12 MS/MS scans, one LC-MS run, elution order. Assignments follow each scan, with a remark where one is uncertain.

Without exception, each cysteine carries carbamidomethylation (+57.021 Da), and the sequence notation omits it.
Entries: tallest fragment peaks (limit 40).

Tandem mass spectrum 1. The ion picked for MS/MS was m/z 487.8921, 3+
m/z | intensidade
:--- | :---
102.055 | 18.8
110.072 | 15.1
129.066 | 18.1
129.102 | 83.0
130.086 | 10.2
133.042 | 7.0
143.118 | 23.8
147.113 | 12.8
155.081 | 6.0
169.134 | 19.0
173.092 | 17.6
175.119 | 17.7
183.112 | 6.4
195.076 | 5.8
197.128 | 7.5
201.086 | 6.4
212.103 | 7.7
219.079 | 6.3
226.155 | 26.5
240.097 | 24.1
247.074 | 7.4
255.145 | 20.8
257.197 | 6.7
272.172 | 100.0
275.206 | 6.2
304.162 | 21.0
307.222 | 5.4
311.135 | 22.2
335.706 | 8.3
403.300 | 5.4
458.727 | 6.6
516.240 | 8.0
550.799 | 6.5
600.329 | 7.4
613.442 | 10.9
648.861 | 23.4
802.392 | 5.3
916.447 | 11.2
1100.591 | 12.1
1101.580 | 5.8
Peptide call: AEDMVNSAKPDER - 90%
Mods: none
Precursor error: -1.4 ppm
Source protein: F-actin cross-linking protein (DPMN_090261, A0A9D4KXE1)
Residues whose order the peaks leave open: A1-E2, D3-V5, N6-K9, P10-D11
Fragment assignments: imm(E) at 102.06, a2 at 173.09, y1 at 175.12, b2 at 201.09, y2 at 304.16, y8²⁺ at 458.73, y4 at 516.24, y8 at 916.45

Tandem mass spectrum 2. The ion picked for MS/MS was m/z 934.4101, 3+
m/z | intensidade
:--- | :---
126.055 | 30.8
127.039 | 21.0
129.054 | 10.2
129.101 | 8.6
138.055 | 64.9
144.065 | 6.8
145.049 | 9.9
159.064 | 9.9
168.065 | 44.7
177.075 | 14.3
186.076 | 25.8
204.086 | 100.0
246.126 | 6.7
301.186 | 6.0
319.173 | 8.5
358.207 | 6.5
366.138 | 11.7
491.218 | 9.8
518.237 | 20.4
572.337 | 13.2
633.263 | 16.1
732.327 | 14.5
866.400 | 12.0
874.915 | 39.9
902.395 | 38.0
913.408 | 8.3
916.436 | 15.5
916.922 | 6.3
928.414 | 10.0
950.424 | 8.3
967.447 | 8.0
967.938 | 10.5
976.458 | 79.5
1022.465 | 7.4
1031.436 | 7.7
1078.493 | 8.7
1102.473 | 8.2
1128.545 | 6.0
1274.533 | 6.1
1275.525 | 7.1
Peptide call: FPDRPANDKSPTEAGDAEPAENGDSGR selected as M+1 - 50%; else FPDRPAN[+0.9840]DKSPTEAGDAEPAENGDSGR - 35%
Deamidation and a 13C precursor both add about 1 Da.
Source protein: K Homology domain-containing protein (DPMN_129122, A0A9D4H8G3)
Fragment assignments, taking the likeliest candidate: y3 at 319.17, y5 at 491.22, y9 at 902.40, b8 at 913.41, precursor-NH3³⁺ at 928.41, y10 at 1031.44, y11 at 1102.47, b10 at 1128.55, y13 at 1274.53

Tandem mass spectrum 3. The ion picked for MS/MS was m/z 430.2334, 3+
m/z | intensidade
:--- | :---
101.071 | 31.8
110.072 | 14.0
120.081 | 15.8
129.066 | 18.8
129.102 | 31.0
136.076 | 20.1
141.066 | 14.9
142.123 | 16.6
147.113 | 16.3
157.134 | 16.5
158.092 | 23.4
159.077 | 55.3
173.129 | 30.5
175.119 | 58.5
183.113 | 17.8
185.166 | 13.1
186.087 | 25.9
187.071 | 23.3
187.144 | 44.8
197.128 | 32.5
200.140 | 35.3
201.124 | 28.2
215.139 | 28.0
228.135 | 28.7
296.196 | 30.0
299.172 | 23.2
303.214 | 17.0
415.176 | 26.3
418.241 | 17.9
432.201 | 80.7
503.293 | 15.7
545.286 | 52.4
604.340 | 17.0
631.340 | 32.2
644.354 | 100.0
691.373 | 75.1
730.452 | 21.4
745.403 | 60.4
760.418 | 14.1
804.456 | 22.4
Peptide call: DALNAISTAEKR - 99%
Mods: none
Precursor error: +0.1 ppm
Source protein: 40S ribosomal protein S15a (DPMN_024297, A0A9D4LNM8)
Residues whose order the peaks leave open: D1-A2, L3-A5, A9-E10
Fragment assignments: y1-NH3 at 158.09, a2 at 159.08, y1 at 175.12, b2 at 187.07, internal ALN at 299.17, y2 at 303.21, y4 at 503.29, y5 at 604.34, y6 at 691.37, y7 at 804.46

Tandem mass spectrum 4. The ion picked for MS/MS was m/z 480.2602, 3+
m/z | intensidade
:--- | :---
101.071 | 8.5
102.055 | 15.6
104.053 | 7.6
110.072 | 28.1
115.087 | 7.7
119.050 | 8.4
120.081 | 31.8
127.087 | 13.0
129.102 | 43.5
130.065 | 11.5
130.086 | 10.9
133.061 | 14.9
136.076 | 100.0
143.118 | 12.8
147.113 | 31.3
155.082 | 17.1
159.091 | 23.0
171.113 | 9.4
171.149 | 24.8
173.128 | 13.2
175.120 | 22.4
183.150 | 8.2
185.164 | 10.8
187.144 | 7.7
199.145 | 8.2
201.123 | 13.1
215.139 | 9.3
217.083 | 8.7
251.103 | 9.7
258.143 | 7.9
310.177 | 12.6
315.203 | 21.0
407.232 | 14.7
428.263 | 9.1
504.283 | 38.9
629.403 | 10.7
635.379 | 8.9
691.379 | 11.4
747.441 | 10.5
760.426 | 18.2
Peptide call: DKLIYEATPPYK selected as M+1 - 85%; else something else - 15%
Mods: none
Residues whose order the peaks leave open: D1-T8
Fragment assignments: imm(E) at 102.06, y1-H2O at 129.10, y1-NH3 at 130.09, imm(Y) at 136.08, y1 at 147.11, y2 at 310.18, y3 at 407.23, y4 at 504.28

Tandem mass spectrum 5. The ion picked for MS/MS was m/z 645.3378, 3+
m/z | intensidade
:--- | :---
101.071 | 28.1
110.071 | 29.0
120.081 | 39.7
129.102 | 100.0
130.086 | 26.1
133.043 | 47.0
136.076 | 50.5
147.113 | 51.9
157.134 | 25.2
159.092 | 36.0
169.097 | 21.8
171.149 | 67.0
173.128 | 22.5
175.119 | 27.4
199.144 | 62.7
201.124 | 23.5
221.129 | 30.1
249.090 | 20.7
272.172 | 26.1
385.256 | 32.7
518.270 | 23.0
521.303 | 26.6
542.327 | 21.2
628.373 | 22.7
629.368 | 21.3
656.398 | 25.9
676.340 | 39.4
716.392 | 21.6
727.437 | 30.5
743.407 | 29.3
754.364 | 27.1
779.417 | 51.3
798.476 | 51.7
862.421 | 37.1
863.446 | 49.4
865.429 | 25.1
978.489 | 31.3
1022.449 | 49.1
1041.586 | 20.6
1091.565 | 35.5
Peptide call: KTVIN[+0.9840]LAAVCWSAHYAK selected as M+1 - 85%; else something else - 15%
Mods: deamidation on N5
Source protein: very-long-chain enoyl-CoA reductase (DPMN_174952, A0A9D4E6Y3)
Residues whose order the peaks leave open: K1-V9, S12-A13, H14-A16
Fragment assignments: imm(H) at 110.07, y1-H2O at 129.10, y1-NH3 at 130.09, imm(C(cam)) at 133.04, imm(Y) at 136.08, y1 at 147.11, imm(W) at 159.09, y2-NH3 at 201.12, y4 at 518.27, y6 at 676.34, y7 at 862.42, y8 at 1022.45

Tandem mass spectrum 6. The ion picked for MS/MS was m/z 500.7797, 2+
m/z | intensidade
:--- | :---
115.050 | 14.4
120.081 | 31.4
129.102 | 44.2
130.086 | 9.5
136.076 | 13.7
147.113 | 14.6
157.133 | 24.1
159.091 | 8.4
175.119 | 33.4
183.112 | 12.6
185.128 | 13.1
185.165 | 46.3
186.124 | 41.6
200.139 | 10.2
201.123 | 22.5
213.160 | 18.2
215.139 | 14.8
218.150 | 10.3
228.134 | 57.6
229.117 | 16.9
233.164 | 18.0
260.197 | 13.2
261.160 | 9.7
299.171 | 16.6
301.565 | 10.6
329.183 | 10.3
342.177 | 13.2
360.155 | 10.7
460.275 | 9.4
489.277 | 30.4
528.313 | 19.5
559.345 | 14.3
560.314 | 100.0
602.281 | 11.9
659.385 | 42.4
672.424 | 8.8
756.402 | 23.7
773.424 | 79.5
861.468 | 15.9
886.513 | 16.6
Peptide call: [+43.0058]-AINVANSLR - 85%; else something else - 15%
Mods: carbamylation on the N-terminus
Precursor error: -1.3 ppm
Source protein: aldehyde dehydrogenase (NAD(+)) (DPMN_103504, A0A9D4HA63)
Residues whose order the peaks leave open: N6-L8
Fragment assignments: b1 at 115.05, y1 at 175.12, internal SL-H2O at 183.11, a2 at 200.14, internal SL at 201.12, b2 at 228.13, b3 at 342.18, y4 at 489.28, y5 at 560.31, y6 at 659.39, y7-NH3 at 756.40, y7 at 773.42, y8 at 886.51

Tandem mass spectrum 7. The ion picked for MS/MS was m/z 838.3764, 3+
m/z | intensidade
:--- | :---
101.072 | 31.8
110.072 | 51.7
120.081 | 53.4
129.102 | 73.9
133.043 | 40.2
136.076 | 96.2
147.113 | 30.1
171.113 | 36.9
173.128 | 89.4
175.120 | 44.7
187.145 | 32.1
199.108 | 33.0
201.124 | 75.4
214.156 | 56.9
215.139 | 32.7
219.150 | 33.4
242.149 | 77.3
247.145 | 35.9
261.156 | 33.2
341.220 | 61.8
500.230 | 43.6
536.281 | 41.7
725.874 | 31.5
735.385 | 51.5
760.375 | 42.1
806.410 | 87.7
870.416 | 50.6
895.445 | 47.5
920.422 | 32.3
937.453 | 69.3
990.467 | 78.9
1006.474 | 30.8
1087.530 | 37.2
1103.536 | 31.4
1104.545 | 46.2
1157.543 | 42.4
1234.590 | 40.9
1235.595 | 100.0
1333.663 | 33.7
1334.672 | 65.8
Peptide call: GNVDSHFLSAEECIM[+15.9949]AAQFQNK selected as M+1 - 85%; else something else - 15%
Mods: oxidation on M15
Source protein: Nuclear protein localization protein 4 homolog (DPMN_026873, A0A9D4LU73)
Residues whose order the peaks leave open: G1-L8, S9-E11, E12-M15, A17-Q18, F19-Q20
Fragment assignments: imm(Q) at 101.07, imm(H) at 110.07, imm(F) at 120.08, y1-H2O at 129.10, imm(C(cam)) at 133.04, y1 at 147.11, y2 at 261.16, y4 at 536.28, y6 at 735.39, y7 at 806.41, b8 at 870.42, b11 at 1157.54

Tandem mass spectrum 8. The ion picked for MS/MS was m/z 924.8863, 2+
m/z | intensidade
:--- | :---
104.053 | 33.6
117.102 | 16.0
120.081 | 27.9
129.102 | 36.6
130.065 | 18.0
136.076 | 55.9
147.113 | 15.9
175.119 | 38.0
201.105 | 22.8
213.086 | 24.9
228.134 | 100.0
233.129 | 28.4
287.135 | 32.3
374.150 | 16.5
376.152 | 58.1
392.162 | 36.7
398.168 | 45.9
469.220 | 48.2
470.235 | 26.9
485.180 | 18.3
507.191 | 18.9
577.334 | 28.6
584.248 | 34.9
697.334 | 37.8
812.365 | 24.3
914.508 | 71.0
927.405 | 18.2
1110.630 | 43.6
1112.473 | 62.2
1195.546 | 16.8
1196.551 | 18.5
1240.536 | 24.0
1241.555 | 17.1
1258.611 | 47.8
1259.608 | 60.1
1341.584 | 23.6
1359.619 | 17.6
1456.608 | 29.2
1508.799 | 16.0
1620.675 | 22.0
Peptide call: MPYDTQWNDIDYMR selected as M+1 - 99%
Mods: none
Source protein: P-type domain-containing protein (DPMN_025947, A0A9D4LRZ4)
Residues whose order the peaks leave open: M1-Y3, W7-N8, Y12-M13
Fragment assignments: imm(M) at 104.05, imm(Y) at 136.08, y1 at 175.12, a2 at 201.11, b3-H2O at 374.15, internal PYD at 376.15, b3 at 392.16, y3 at 469.22, b4 at 507.19, y4 at 584.25, y5 at 697.33, y6 at 812.37, y8 at 1112.47, y9 at 1240.54, y10 at 1341.58, y11 at 1456.61

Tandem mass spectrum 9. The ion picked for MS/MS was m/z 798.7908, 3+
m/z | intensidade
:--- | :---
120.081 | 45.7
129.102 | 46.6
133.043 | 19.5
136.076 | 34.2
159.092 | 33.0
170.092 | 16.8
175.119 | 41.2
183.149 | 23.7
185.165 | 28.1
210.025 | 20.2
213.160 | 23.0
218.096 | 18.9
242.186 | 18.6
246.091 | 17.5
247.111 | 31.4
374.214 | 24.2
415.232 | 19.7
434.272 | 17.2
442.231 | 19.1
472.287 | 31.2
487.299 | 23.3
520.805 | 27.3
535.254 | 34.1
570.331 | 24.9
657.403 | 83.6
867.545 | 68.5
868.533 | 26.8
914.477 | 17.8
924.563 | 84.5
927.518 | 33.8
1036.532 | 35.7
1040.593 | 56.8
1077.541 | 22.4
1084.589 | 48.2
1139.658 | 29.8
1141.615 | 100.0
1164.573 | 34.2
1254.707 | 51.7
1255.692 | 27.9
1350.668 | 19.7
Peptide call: LKVKDEDVLVIGCGPIGLLAQR selected as M+1 - 99%
Mods: only the fixed ones
Source protein: Uncharacterized protein (DPMN_032298, A0A9D4M2L6)
Residues whose order the peaks leave open: L1-K2, V3-V8, P15-I16, G17-L18, A20-Q21
Fragment assignments: imm(C(cam)) at 133.04, y1 at 175.12, internal VL-CO at 185.17, internal VL at 213.16, b2 at 242.19, y3 at 374.21, y8²⁺ at 434.27, y4 at 487.30, b9²⁺ at 520.81, b10²⁺ at 570.33, y6 at 657.40, y8 at 867.55, y9 at 924.56, b8 at 927.52, b9 at 1040.59, y10 at 1084.59, b10 at 1139.66, y11 at 1141.62, y12 at 1254.71

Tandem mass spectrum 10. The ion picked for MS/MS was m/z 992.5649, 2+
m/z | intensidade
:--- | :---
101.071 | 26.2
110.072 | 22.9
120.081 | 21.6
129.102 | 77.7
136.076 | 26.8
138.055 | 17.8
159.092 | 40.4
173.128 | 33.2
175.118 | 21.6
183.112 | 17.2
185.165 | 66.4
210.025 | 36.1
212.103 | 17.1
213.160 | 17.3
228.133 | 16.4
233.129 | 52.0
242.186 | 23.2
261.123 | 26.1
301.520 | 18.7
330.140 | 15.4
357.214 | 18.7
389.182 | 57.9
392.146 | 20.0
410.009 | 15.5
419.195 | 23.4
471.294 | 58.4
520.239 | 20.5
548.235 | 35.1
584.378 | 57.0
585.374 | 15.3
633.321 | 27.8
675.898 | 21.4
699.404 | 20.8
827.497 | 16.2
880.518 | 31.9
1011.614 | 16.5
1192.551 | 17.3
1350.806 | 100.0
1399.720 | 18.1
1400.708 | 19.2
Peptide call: IKDFEPLEALKDLPNLK selected as M+1 - 99%
Mods: none
Residues whose order the peaks leave open: I1-K2, F4-E5, P6-E8, A9-L10, P14-K17
Fragment assignments: imm(F) at 120.08, y1-H2O at 129.10, b2 at 242.19, b3 at 357.21, internal DFE at 392.15, y4 at 471.29, internal KDFE at 520.24, y5 at 584.38, b5 at 633.32, y12²⁺ at 675.90, y6 at 699.40, y7 at 827.50, y9 at 1011.61, y12 at 1350.81, b12 at 1399.72

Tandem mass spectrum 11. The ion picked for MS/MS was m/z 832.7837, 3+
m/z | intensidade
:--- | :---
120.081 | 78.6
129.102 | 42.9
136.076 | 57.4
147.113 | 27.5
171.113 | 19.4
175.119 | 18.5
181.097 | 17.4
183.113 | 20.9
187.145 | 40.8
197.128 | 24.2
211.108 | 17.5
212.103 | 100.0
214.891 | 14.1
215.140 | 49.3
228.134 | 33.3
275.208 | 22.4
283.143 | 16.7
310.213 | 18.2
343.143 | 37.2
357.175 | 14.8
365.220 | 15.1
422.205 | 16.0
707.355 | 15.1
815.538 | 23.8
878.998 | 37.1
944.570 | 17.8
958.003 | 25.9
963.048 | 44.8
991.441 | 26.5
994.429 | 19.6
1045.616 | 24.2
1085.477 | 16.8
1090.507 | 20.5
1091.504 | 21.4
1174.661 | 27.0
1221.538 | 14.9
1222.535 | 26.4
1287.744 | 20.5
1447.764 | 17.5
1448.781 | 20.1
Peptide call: LNPNMPAPVICIETEGGSILIKK selected as M+2 - 80%; else LNPN[+0.9840]MPAPVICIETEGGSILIKK selected as M+1 - 20%
Deamidation and a 13C precursor both add about 1 Da.
Source protein: Late endosomal/lysosomal adaptor and MAPK and MTOR activator 5 (DPMN_129908, A0A9D4K0Z3)
Fragment assignments, taking the likeliest candidate: y1-H2O at 129.10, y1 at 147.11, b2-NH3 at 211.11, b2 at 228.13, y2 at 275.21, internal PVI at 310.21, internal PNM at 343.14, internal PAPV at 365.22, b4-NH3 at 422.21, y8 at 815.54, y16²⁺ at 879.00, y9 at 944.57, y18²⁺ at 963.05, y10 at 1045.62, y11 at 1174.66, y12 at 1287.74, y13 at 1447.76

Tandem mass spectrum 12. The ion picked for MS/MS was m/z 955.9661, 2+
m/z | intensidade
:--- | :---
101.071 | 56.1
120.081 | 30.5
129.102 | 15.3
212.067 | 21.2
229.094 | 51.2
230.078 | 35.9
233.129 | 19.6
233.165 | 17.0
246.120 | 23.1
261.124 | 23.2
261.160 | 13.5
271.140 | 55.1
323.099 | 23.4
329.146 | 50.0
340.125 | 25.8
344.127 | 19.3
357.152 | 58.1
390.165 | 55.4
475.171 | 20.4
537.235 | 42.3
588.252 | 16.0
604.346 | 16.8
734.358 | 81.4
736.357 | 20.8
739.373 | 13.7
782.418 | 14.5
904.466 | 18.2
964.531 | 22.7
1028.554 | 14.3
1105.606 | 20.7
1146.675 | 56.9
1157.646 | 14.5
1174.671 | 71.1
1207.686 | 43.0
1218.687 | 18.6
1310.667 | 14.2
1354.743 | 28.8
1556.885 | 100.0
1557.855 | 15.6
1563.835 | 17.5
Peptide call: no reliable match

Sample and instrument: This one is from Dreissena rostriformis bugensis. Sample details: material: digestive gland. The proteins had been digested by trypsin. Which instrument? Q Exactive HF-X.